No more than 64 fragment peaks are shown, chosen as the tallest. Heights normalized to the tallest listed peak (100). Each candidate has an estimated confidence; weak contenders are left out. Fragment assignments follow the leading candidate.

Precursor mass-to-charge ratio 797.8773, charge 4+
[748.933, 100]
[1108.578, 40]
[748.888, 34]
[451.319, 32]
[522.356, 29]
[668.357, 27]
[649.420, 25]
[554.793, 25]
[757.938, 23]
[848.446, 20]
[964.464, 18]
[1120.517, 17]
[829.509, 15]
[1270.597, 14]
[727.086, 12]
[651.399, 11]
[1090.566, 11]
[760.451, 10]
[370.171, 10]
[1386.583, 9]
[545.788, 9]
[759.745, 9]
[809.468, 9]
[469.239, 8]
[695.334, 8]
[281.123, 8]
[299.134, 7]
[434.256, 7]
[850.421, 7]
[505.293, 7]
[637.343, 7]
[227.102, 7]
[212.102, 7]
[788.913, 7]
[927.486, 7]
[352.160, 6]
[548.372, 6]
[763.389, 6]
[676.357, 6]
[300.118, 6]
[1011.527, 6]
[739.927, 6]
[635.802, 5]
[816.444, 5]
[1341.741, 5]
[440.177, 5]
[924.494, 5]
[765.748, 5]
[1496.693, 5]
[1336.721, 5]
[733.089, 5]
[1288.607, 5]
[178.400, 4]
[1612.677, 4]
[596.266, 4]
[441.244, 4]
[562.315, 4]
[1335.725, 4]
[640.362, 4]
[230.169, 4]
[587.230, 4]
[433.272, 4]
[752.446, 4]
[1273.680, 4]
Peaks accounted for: 451.319 is y1; 522.356 is y2; 651.399 is y3; 752.446 is y4; 809.468 is y5; 924.494 is y6; 1011.527 is y7; 1108.578 is y8; 554.793 is y8²⁺; 788.913 is y13²⁺; 433.272 is b1; 562.315 is b2; 676.357 is b3; 763.389 is b4; 850.421 is b5; 964.464 is b6; 1386.583 is b10; 1612.677 is b12; 1090.566 is y8-H2O; 545.788 is y8-H2O²⁺; 1120.517 is b8-H3PO4; 1288.607 is b10-H3PO4; 281.123 is internal PNS-H2O; 299.134 is internal PNS; 300.118 is internal PSD; 370.171 is internal PNSA; 469.239 is internal PNSAV; 587.230 is internal PSDGTE; 596.266 is internal PEPNSA
Peptide: [TMTpro]-QENSSNSS[Phospho]PAPEPNSAVPSDGTEAK[TMTpro], more likely than not, 70% / [TMTpro]-QENSSNS[Phospho]SPAPEPNSAVPSDGTEAK[TMTpro], less likely, 25%
Protein's organism: Homo sapiens; Observed mass: 3187.480 Da

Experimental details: Biological source: Homo sapiens. Experimental condition: extract: phosphopeptide enrichment (Fe-NTA). The peptides come from proteins digested with trypsin. Spectra were recorded on Orbitrap Fusion Lumos using HCD fragmentation.